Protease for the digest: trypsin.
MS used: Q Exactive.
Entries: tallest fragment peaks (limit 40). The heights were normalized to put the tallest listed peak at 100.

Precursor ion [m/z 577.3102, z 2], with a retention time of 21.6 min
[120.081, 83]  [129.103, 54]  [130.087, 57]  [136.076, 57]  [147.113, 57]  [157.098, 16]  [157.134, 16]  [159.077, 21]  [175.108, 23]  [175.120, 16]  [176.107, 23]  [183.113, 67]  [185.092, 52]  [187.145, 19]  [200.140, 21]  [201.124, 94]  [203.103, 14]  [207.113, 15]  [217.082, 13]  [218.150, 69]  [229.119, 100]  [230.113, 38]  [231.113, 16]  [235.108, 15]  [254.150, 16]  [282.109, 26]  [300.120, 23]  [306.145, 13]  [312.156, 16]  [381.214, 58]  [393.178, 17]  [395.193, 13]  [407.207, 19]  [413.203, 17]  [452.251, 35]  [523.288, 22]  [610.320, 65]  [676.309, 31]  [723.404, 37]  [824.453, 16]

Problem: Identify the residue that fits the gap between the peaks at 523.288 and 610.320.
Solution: The residue mass of serine (S) is 87.032, which matches the gap of 87.032.

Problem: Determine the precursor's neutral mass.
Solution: Computed: 1152.606 Da. Method: (m/z − 1.00728) × 2.

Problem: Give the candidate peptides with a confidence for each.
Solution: LDTTLSAAYAK
ID confidence: almost certain
Lower-ranked matches: n/a

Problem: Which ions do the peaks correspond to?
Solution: [(129.103, "y1-H2O"), (130.087, "y1-NH3"), (136.076, "immonium Y"), (147.113, "y1"), (159.077, "internal-SA"), (175.108, "internal-TT-CO"), (185.092, "internal-TT-H2O"), (200.140, "y2-H2O"), (201.124, "a2"), (203.103, "internal-TT"), (207.113, "internal-AY-CO"), (217.082, "internal-DT"), (218.150, "y2"), (229.119, "b2"), (230.113, "internal-SAA"), (235.108, "internal-AY"), (306.145, "internal-AAY"), (312.156, "b3-H2O"), (381.214, "y3"), (393.178, "internal-SAAY"), (413.203, "b4-H2O"), (452.251, "y4"), (523.288, "y5"), (610.320, "y6"), (723.404, "y7"), (824.453, "y8")]

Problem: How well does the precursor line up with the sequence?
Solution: Taking 577.3086 as the calculated m/z, the error equals +2.8 ppm.

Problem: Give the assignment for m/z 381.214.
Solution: Peak at m/z 381.214, assigned y3: the last 3 residues (YAK), charge 1+.

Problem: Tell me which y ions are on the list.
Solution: y1, y2, y3, y4, y5, y6, y7 and y8.

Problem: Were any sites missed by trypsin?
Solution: No.